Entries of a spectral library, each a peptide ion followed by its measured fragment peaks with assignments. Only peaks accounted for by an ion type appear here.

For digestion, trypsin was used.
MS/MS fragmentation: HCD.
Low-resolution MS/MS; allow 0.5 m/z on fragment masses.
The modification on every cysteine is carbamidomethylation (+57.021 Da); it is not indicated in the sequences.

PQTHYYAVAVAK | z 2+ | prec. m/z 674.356
• 129.08;73 y1-18
• 147.09;83 y1
• 197.98;30 a2
• 201.14;28 y2-17
• 218.01;100 y2
• 226.05;70 b2
• 388.08;29 y4
• 431.18;79 b7^2
• 447.11;29 b4-17
• 464.11;50 b4
• 627.17;49 b5
• 721.34;44 y7
• 861.29;34 b7
• 884.33;40 y8
• 960.42;88 b8
• 961.37;41 b8+i
• 1014.36;30 b9-17
• 1031.42;37 b9
• 1122.45;29 y10
Est. probability: 99%